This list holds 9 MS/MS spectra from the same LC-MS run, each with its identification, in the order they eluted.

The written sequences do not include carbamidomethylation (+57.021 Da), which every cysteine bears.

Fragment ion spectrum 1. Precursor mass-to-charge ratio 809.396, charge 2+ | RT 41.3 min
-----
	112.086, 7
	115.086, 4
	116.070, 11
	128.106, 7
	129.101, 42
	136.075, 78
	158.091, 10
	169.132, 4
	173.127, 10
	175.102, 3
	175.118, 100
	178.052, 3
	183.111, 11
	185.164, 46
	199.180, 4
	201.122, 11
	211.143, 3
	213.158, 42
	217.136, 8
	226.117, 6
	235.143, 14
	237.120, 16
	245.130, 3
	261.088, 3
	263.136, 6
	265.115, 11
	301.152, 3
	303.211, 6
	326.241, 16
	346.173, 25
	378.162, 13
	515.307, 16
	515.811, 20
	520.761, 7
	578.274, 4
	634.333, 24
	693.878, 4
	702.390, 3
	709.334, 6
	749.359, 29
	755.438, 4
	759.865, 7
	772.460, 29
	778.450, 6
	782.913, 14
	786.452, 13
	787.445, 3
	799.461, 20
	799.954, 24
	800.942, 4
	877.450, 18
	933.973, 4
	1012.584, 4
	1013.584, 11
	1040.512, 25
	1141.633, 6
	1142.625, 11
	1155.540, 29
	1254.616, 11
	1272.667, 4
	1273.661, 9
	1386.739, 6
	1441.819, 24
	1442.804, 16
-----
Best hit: VTYVDYKDTNMLR
Probability: 99%
Formula: C71H112N18O23S
Calculated mass: 1616.7868 Da
Explained intensity: 51%
Protein match: Small ribosomal subunit protein bS18A (rpsR1, P66470)
Organism: Streptomyces coelicolor
Fragment matches:
-----
	112.086, 7 [imm R-NH3]
	115.086, 4 [unknown]
	116.070, 11 [unknown]
	128.106, 7 [unknown]
	129.101, 42 [unknown]
	136.075, 78 [imm Y]
	158.091, 10 [y1-NH3]
	169.132, 4 [unknown]
	173.127, 10 [a2]
	175.102, 3 [unknown]
	175.118, 100 [y1]
	178.052, 3 [unknown]
	183.111, 11 [b2-H2O]
	185.164, 46 [unknown]
	199.180, 4 [unknown]
	201.122, 11 [b2]
	211.143, 3 [unknown]
	213.158, 42 [unknown]
	217.136, 8 [int(ML-CO)]
	226.117, 6 [unknown]
	235.143, 14 [int(YV-CO)]
	237.120, 16 [int(TY-CO)]
	245.130, 3 [int(ML)]
	261.088, 3 [unknown]
	263.136, 6 [int(YV)]
	265.115, 11 [int(TY)]
	301.152, 3 [unknown]
	303.211, 6 [unknown]
	326.241, 16 [unknown]
	346.173, 25 [b3-H2O]
	378.162, 13 [int(YVD)]
	515.307, 16 [unknown]
	515.811, 20 [unknown]
	520.761, 7 [y8++]
	578.274, 4 [b5]
	634.333, 24 [y5]
	693.878, 4 [unknown]
	702.390, 3 [unknown]
	709.334, 6 [y11++]
	749.359, 29 [y6]
	755.438, 4 [unknown]
	759.865, 7 [y12++]
	772.460, 29 [unknown]
	778.450, 6 [unknown]
	782.913, 14 [unknown]
	786.452, 13 [unknown]
	787.445, 3 [unknown]
	799.461, 20 [unknown]
	799.954, 24 [unknown]
	800.942, 4 [unknown]
	877.450, 18 [y7]
	933.973, 4 [unknown]
	1012.584, 4 [unknown]
	1013.584, 11 [unknown]
	1040.512, 25 [y8]
	1141.633, 6 [unknown]
	1142.625, 11 [unknown]
	1155.540, 29 [y9]
	1254.616, 11 [y10]
	1272.667, 4 [unknown]
	1273.661, 9 [unknown]
	1386.739, 6 [unknown]
	1441.819, 24 [unknown]
	1442.804, 16 [unknown]
-----

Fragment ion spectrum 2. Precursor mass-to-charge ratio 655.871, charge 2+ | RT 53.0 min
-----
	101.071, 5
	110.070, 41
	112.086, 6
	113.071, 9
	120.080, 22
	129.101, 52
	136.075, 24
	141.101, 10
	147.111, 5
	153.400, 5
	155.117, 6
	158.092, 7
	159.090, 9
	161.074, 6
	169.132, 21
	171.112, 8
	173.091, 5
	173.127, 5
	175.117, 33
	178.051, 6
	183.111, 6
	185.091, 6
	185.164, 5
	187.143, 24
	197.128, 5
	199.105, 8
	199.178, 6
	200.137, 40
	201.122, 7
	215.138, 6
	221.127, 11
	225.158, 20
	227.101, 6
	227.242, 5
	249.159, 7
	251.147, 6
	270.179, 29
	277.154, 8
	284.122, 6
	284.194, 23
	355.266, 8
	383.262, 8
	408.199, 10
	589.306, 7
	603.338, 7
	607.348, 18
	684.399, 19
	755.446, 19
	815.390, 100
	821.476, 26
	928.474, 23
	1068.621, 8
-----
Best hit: VGLLLPENQTAR
Probability: 90%
Formula: C57H99N17O18
Calculated mass: 1309.7354 Da
Explained intensity: 40%
Protein match: Solute-binding protein (SCO6009, O50503)
Organism: Streptomyces coelicolor
Fragment matches:
-----
	101.071, 5 [imm Q]
	110.070, 41 [unknown]
	112.086, 6 [imm R-NH3]
	113.071, 9 [unknown]
	120.080, 22 [unknown]
	129.101, 52 [a2]
	136.075, 24 [unknown]
	141.101, 10 [unknown]
	147.111, 5 [unknown]
	153.400, 5 [unknown]
	155.117, 6 [unknown]
	158.092, 7 [y1-NH3]
	159.090, 9 [unknown]
	161.074, 6 [unknown]
	169.132, 21 [unknown]
	171.112, 8 [unknown]
	173.091, 5 [unknown]
	173.127, 5 [unknown]
	175.117, 33 [y1]
	178.051, 6 [unknown]
	183.111, 6 [unknown]
	185.091, 6 [unknown]
	185.164, 5 [unknown]
	187.143, 24 [unknown]
	197.128, 5 [unknown]
	199.105, 8 [unknown]
	199.178, 6 [unknown]
	200.137, 40 [unknown]
	201.122, 7 [unknown]
	215.138, 6 [unknown]
	221.127, 11 [unknown]
	225.158, 20 [unknown]
	227.101, 6 [unknown]
	227.242, 5 [unknown]
	249.159, 7 [unknown]
	251.147, 6 [unknown]
	270.179, 29 [b3]
	277.154, 8 [unknown]
	284.122, 6 [unknown]
	284.194, 23 [int(GLL)]
	355.266, 8 [a4]
	383.262, 8 [b4]
	408.199, 10 [y7++]
	589.306, 7 [y5]
	603.338, 7 [unknown]
	607.348, 18 [unknown]
	684.399, 19 [unknown]
	755.446, 19 [unknown]
	815.390, 100 [y7]
	821.476, 26 [unknown]
	928.474, 23 [y8]
	1068.621, 8 [unknown]
-----

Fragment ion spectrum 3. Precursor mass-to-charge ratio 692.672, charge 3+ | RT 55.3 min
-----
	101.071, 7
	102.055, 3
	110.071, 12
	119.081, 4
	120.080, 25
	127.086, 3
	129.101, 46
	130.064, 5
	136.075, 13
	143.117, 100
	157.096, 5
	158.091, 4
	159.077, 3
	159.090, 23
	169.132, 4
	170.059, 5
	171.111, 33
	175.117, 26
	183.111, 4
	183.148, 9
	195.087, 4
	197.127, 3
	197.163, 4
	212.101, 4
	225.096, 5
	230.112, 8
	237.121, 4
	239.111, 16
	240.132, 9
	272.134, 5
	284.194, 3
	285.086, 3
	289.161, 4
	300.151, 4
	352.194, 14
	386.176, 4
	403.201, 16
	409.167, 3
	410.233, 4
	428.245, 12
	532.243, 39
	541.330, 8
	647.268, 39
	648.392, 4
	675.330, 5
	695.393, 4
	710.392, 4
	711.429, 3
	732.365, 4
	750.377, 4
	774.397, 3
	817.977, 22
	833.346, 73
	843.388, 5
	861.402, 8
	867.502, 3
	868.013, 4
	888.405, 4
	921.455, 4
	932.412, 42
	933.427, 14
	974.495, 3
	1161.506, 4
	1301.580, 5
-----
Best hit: GILGEKLGM(ox)TQVWDENNR
Probability: 99%
Formula: C88H142N26O30S
Calculated mass: 2075.0106 Da
Explained intensity: 60%
Protein match: Large ribosomal subunit protein uL3 (rplC, Q9L0E0)
Organism: Streptomyces coelicolor
Fragment matches:
-----
	101.071, 7 [imm Q]
	102.055, 3 [imm E]
	110.071, 12 [unknown]
	119.081, 4 [unknown]
	120.080, 25 [unknown]
	127.086, 3 [unknown]
	129.101, 46 [unknown]
	130.064, 5 [unknown]
	136.075, 13 [unknown]
	143.117, 100 [a2]
	157.096, 5 [unknown]
	158.091, 4 [y1-NH3]
	159.077, 3 [unknown]
	159.090, 23 [imm W]
	169.132, 4 [unknown]
	170.059, 5 [unknown]
	171.111, 33 [b2]
	175.117, 26 [y1]
	183.111, 4 [unknown]
	183.148, 9 [unknown]
	195.087, 4 [unknown]
	197.127, 3 [unknown]
	197.163, 4 [unknown]
	212.101, 4 [int(TQ-H2O)]
	225.096, 5 [unknown]
	230.112, 8 [int(TQ)]
	237.121, 4 [unknown]
	239.111, 16 [unknown]
	240.132, 9 [unknown]
	272.134, 5 [y2-NH3]
	284.194, 3 [b3]
	285.086, 3 [unknown]
	289.161, 4 [y2]
	300.151, 4 [int(LGE)]
	352.194, 14 [unknown]
	386.176, 4 [y3-NH3]
	403.201, 16 [y3]
	409.167, 3 [unknown]
	410.233, 4 [unknown]
	428.245, 12 [int(LGEK)]
	532.243, 39 [y4]
	541.330, 8 [unknown]
	647.268, 39 [y5]
	648.392, 4 [unknown]
	675.330, 5 [unknown]
	695.393, 4 [unknown]
	710.392, 4 [unknown]
	711.429, 3 [b7]
	732.365, 4 [unknown]
	750.377, 4 [unknown]
	774.397, 3 [unknown]
	817.977, 22 [unknown]
	833.346, 73 [y6]
	843.388, 5 [unknown]
	861.402, 8 [unknown]
	867.502, 3 [unknown]
	868.013, 4 [unknown]
	888.405, 4 [y15-NH3++]
	921.455, 4 [unknown]
	932.412, 42 [y7]
	933.427, 14 [unknown]
	974.495, 3 [unknown]
	1161.506, 4 [unknown]
	1301.580, 5 [y11-CH4SO]
-----

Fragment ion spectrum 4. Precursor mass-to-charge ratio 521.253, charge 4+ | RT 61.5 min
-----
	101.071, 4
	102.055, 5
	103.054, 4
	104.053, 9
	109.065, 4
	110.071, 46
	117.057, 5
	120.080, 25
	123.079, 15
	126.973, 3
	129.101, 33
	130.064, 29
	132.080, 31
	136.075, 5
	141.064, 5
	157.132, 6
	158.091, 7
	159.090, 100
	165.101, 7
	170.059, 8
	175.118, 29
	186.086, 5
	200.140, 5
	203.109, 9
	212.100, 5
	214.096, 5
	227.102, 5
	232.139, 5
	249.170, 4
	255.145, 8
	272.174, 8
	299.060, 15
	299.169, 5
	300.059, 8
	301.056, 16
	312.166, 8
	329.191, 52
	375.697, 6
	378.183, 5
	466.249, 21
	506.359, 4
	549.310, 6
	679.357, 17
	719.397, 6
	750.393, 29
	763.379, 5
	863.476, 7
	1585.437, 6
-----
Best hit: M(ox)GSGKGSPEWWIANVHPGR
Probability: 85%
Formula: C92H136N28O26S
Calculated mass: 2080.9901 Da
Explained intensity: 56%
Protein match: Large ribosomal subunit protein uL16 (rplP, Q9L0D3)
Organism: Streptomyces coelicolor
Fragment matches:
-----
	101.071, 4 [unknown]
	102.055, 5 [imm E]
	103.054, 4 [unknown]
	104.053, 9 [imm M]
	109.065, 4 [unknown]
	110.071, 46 [imm H]
	117.057, 5 [unknown]
	120.080, 25 [unknown]
	123.079, 15 [unknown]
	126.973, 3 [unknown]
	129.101, 33 [unknown]
	130.064, 29 [unknown]
	132.080, 31 [unknown]
	136.075, 5 [unknown]
	141.064, 5 [b2-CH4SO]
	157.132, 6 [unknown]
	158.091, 7 [y1-NH3]
	159.090, 100 [imm W]
	165.101, 7 [y3++]
	170.059, 8 [unknown]
	175.118, 29 [y1]
	186.086, 5 [int(AN)]
	200.140, 5 [unknown]
	203.109, 9 [unknown]
	212.100, 5 [unknown]
	214.096, 5 [unknown]
	227.102, 5 [int(PE)]
	232.139, 5 [y2]
	249.170, 4 [unknown]
	255.145, 8 [unknown]
	272.174, 8 [unknown]
	299.060, 15 [unknown]
	299.169, 5 [int(IAN)]
	300.059, 8 [unknown]
	301.056, 16 [unknown]
	312.166, 8 [y3-NH3]
	329.191, 52 [y3]
	375.697, 6 [y7++]
	378.183, 5 [unknown]
	466.249, 21 [y4]
	506.359, 4 [unknown]
	549.310, 6 [unknown]
	679.357, 17 [y6]
	719.397, 6 [unknown]
	750.393, 29 [y7]
	763.379, 5 [unknown]
	863.476, 7 [y8]
	1585.437, 6 [unknown]
-----

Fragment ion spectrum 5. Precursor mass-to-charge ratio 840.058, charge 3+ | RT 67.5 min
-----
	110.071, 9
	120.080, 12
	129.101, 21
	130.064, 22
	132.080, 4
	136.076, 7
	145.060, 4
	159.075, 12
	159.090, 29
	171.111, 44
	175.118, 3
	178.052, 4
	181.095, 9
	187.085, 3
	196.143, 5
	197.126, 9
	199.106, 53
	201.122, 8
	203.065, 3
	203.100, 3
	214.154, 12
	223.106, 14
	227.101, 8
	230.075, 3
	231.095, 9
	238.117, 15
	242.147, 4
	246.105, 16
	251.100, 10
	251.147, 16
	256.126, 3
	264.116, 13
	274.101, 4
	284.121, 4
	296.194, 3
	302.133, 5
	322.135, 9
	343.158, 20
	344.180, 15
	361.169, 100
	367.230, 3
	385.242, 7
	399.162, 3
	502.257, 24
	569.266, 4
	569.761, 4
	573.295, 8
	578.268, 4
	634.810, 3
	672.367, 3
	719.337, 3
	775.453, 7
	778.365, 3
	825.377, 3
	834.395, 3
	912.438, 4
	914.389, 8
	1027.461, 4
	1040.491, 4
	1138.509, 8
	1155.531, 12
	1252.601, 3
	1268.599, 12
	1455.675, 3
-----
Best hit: QIQADRAEQDLWTEATDSVPTGS
Probability: 90%
Formula: C105H164N30O42
Calculated mass: 2517.1619 Da
Explained intensity: 42%
Protein match: Membrane protein (SCO3862, Q9XA02)
Organism: Streptomyces coelicolor
Fragment matches:
-----
	110.071, 9 [unknown]
	120.080, 12 [unknown]
	129.101, 21 [unknown]
	130.064, 22 [unknown]
	132.080, 4 [unknown]
	136.076, 7 [unknown]
	145.060, 4 [y2-H2O]
	159.075, 12 [unknown]
	159.090, 29 [imm W]
	171.111, 44 [unknown]
	175.118, 3 [unknown]
	178.052, 4 [unknown]
	181.095, 9 [unknown]
	187.085, 3 [unknown]
	196.143, 5 [unknown]
	197.126, 9 [unknown]
	199.106, 53 [unknown]
	201.122, 8 [unknown]
	203.065, 3 [unknown]
	203.100, 3 [unknown]
	214.154, 12 [a2]
	223.106, 14 [unknown]
	227.101, 8 [unknown]
	230.075, 3 [unknown]
	231.095, 9 [unknown]
	238.117, 15 [int(PTG-H2O)]
	242.147, 4 [b2]
	246.105, 16 [y3-H2O]
	251.100, 10 [unknown]
	251.147, 16 [unknown]
	256.126, 3 [int(PTG)]
	264.116, 13 [y3]
	274.101, 4 [unknown]
	284.121, 4 [int(TEA-H2O)]
	296.194, 3 [unknown]
	302.133, 5 [int(TEA)]
	322.135, 9 [unknown]
	343.158, 20 [y4-H2O]
	344.180, 15 [unknown]
	361.169, 100 [y4]
	367.230, 3 [unknown]
	385.242, 7 [unknown]
	399.162, 3 [unknown]
	502.257, 24 [unknown]
	569.266, 4 [b10-H2O++]
	569.761, 4 [b10-NH3++]
	573.295, 8 [unknown]
	578.268, 4 [b10++]
	634.810, 3 [b11++]
	672.367, 3 [unknown]
	719.337, 3 [b12-NH3++]
	775.453, 7 [unknown]
	778.365, 3 [b13++]
	825.377, 3 [unknown]
	834.395, 3 [unknown]
	912.438, 4 [b8]
	914.389, 8 [unknown]
	1027.461, 4 [unknown]
	1040.491, 4 [b9]
	1138.509, 8 [b10-NH3]
	1155.531, 12 [b10]
	1252.601, 3 [unknown]
	1268.599, 12 [b11]
	1455.675, 3 [unknown]
-----

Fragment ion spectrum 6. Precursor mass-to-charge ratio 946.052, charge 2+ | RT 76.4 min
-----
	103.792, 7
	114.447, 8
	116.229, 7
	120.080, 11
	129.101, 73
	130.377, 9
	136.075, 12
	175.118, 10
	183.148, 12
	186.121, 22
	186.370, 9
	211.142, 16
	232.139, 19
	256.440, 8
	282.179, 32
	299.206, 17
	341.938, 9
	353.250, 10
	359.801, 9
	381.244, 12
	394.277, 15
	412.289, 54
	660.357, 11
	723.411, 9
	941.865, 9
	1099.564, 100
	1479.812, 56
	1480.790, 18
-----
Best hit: IGKLPIAVPAGVDVTIDGR
Probability: 90%
Formula: C85H147N23O25
Calculated mass: 1890.0938 Da
Explained intensity: 64%
Protein match: Large ribosomal subunit protein uL6 (rplF, P46786)
Organism: Streptomyces coelicolor
Fragment matches:
-----
	103.792, 7 [unknown]
	114.447, 8 [unknown]
	116.229, 7 [unknown]
	120.080, 11 [unknown]
	129.101, 73 [unknown]
	130.377, 9 [unknown]
	136.075, 12 [unknown]
	175.118, 10 [y1]
	183.148, 12 [int(LP-CO)]
	186.121, 22 [int(GK)]
	186.370, 9 [unknown]
	211.142, 16 [int(LP)]
	232.139, 19 [y2]
	256.440, 8 [unknown]
	282.179, 32 [b3-NH3]
	299.206, 17 [b3]
	341.938, 9 [unknown]
	353.250, 10 [unknown]
	359.801, 9 [unknown]
	381.244, 12 [int(PIAV)]
	394.277, 15 [b4-H2O]
	412.289, 54 [b4]
	660.357, 11 [y6]
	723.411, 9 [unknown]
	941.865, 9 [unknown]
	1099.564, 100 [y11]
	1479.812, 56 [y15]
	1480.790, 18 [unknown]
-----

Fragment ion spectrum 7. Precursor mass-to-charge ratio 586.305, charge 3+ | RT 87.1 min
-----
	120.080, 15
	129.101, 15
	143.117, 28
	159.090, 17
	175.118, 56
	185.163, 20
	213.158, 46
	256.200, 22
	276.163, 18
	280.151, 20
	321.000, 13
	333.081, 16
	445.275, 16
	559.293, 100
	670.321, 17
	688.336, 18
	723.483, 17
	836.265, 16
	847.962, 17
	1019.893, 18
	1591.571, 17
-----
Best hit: VLVCGDAAGLLEPWTR
Probability: 90%
Formula: C78H125N21O23S
Calculated mass: 1755.8978 Da
Explained intensity: 63%
Protein match: Hydrogenase (SCO1073, Q9K426)
Organism: Streptomyces coelicolor
Fragment matches:
-----
	120.080, 15 [unknown]
	129.101, 15 [unknown]
	143.117, 28 [unknown]
	159.090, 17 [imm W]
	175.118, 56 [y1]
	185.163, 20 [a2]
	213.158, 46 [b2]
	256.200, 22 [unknown]
	276.163, 18 [y2]
	280.151, 20 [y4++]
	321.000, 13 [unknown]
	333.081, 16 [int(CGD)]
	445.275, 16 [unknown]
	559.293, 100 [y4]
	670.321, 17 [y5-H2O]
	688.336, 18 [y5]
	723.483, 17 [unknown]
	836.265, 16 [unknown]
	847.962, 17 [unknown]
	1019.893, 18 [unknown]
	1591.571, 17 [unknown]
-----

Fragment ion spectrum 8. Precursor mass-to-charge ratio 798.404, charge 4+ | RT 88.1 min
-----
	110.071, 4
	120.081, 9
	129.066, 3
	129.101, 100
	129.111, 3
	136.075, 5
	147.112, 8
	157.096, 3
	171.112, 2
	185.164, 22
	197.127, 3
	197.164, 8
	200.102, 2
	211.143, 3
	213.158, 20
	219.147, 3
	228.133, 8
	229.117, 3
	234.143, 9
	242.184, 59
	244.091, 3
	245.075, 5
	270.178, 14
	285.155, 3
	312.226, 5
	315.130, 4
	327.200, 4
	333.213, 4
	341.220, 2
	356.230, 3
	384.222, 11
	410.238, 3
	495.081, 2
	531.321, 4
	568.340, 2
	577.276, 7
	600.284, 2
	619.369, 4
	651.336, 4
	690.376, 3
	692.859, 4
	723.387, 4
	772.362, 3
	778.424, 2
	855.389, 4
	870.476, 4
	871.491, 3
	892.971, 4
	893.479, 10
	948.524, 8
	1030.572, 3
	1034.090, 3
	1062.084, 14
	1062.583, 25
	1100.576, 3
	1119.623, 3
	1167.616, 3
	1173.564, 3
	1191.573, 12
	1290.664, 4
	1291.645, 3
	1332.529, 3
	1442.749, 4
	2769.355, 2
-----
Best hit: VLVFATGDRAEAATAAGADIVGSDELIDEVSK
Probability: 90%
Formula: C137H224N36O51
Calculated mass: 3189.6041 Da
Explained intensity: 49%
Protein match: Large ribosomal subunit protein uL1 (rplA, P48950)
Organism: Streptomyces coelicolor
Fragment matches:
-----
	110.071, 4 [unknown]
	120.081, 9 [imm F]
	129.066, 3 [unknown]
	129.101, 100 [y1-H2O]
	129.111, 3 [unknown]
	136.075, 5 [unknown]
	147.112, 8 [y1]
	157.096, 3 [unknown]
	171.112, 2 [unknown]
	185.164, 22 [a2]
	197.127, 3 [unknown]
	197.164, 8 [unknown]
	200.102, 2 [int(AAG)]
	211.143, 3 [unknown]
	213.158, 20 [b2]
	219.147, 3 [unknown]
	228.133, 8 [unknown]
	229.117, 3 [unknown]
	234.143, 9 [y2]
	242.184, 59 [unknown]
	244.091, 3 [int(GAD)]
	245.075, 5 [unknown]
	270.178, 14 [int(IVG)]
	285.155, 3 [unknown]
	312.226, 5 [b3]
	315.130, 4 [int(AGAD)]
	327.200, 4 [unknown]
	333.213, 4 [y3]
	341.220, 2 [unknown]
	356.230, 3 [unknown]
	384.222, 11 [unknown]
	410.238, 3 [unknown]
	495.081, 2 [unknown]
	531.321, 4 [unknown]
	568.340, 2 [unknown]
	577.276, 7 [y5]
	600.284, 2 [unknown]
	619.369, 4 [unknown]
	651.336, 4 [b13++]
	690.376, 3 [y6]
	692.859, 4 [b14-H2O++]
	723.387, 4 [unknown]
	772.362, 3 [unknown]
	778.424, 2 [unknown]
	855.389, 4 [unknown]
	870.476, 4 [unknown]
	871.491, 3 [unknown]
	892.971, 4 [unknown]
	893.479, 10 [unknown]
	948.524, 8 [unknown]
	1030.572, 3 [b10]
	1034.090, 3 [unknown]
	1062.084, 14 [unknown]
	1062.583, 25 [unknown]
	1100.576, 3 [unknown]
	1119.623, 3 [unknown]
	1167.616, 3 [unknown]
	1173.564, 3 [y11-H2O]
	1191.573, 12 [y11]
	1290.664, 4 [y12]
	1291.645, 3 [unknown]
	1332.529, 3 [unknown]
	1442.749, 4 [unknown]
	2769.355, 2 [unknown]
-----

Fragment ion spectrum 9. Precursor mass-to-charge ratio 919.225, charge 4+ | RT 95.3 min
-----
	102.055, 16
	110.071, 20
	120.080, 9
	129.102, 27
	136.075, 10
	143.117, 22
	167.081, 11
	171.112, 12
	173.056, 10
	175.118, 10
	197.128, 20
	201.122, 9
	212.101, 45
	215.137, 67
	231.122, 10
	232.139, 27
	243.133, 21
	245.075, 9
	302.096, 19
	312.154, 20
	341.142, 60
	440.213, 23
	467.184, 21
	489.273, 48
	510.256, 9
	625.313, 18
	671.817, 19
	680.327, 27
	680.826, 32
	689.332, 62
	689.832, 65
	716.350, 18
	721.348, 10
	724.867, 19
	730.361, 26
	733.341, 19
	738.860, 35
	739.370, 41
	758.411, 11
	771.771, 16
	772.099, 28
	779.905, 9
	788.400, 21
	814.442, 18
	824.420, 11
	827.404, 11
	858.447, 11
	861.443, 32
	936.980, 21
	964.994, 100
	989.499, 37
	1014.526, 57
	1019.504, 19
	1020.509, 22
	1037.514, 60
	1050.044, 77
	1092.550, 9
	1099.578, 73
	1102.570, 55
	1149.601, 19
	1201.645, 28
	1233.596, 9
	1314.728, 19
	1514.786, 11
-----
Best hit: ELSIKHDVDPNEVVAVGDEIEALVLQKEDKEGR
Probability: 99%
Formula: C158H261N43O57
Calculated mass: 3672.8846 Da
Explained intensity: 79%
Protein match: Small ribosomal subunit protein bS1 (rpsA, Q9S2K5)
Organism: Streptomyces coelicolor
Fragment matches:
-----
	102.055, 16 [a1]
	110.071, 20 [imm H]
	120.080, 9 [unknown]
	129.102, 27 [unknown]
	136.075, 10 [unknown]
	143.117, 22 [int(VA-CO)]
	167.081, 11 [unknown]
	171.112, 12 [int(VA)]
	173.056, 10 [int(GD)]
	175.118, 10 [y1]
	197.128, 20 [unknown]
	201.122, 9 [int(LS)]
	212.101, 45 [int(PN)]
	215.137, 67 [a2]
	231.122, 10 [unknown]
	232.139, 27 [y2]
	243.133, 21 [b2]
	245.075, 9 [int(DE)]
	302.096, 19 [int(GDE)]
	312.154, 20 [b3-H2O]
	341.142, 60 [int(PNE)]
	440.213, 23 [int(PNEV)]
	467.184, 21 [int(HDVD)]
	489.273, 48 [y4]
	510.256, 9 [b9-H2O++]
	625.313, 18 [unknown]
	671.817, 19 [unknown]
	680.327, 27 [b12-H2O++]
	680.826, 32 [b12-NH3++]
	689.332, 62 [b12++]
	689.832, 65 [b12++ isotope]
	716.350, 18 [unknown]
	721.348, 10 [unknown]
	724.867, 19 [unknown]
	730.361, 26 [b13-NH3++]
	733.341, 19 [y6]
	738.860, 35 [b13++]
	739.370, 41 [unknown]
	758.411, 11 [unknown]
	771.771, 16 [unknown]
	772.099, 28 [unknown]
	779.905, 9 [unknown]
	788.400, 21 [b14++]
	814.442, 18 [y14++]
	824.420, 11 [unknown]
	827.404, 11 [unknown]
	858.447, 11 [unknown]
	861.443, 32 [y7]
	936.980, 21 [unknown]
	964.994, 100 [y17++]
	989.499, 37 [y8]
	1014.526, 57 [y18++]
	1019.504, 19 [b9-H2O]
	1020.509, 22 [b9-H2O isotope]
	1037.514, 60 [b9]
	1050.044, 77 [y19++]
	1092.550, 9 [unknown]
	1099.578, 73 [y20++]
	1102.570, 55 [y9]
	1149.601, 19 [unknown]
	1201.645, 28 [y10]
	1233.596, 9 [unknown]
	1314.728, 19 [y11]
	1514.786, 11 [y13]
-----

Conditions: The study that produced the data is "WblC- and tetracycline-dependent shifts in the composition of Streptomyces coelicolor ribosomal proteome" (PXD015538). Biological source: Streptomyces coelicolor A3(2). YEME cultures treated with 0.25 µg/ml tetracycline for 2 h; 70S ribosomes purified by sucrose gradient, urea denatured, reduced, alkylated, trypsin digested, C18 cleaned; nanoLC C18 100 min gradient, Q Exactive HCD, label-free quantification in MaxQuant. The sample: strain: A3(2); material: 70S ribosome fraction; genotype: wblC deletion mutant; treatment: tetracycline; dose: 0.25 µg/ml; time: 2 h. Enzyme: trypsin. Instrument = Q Exactive; fragmentation = HCD.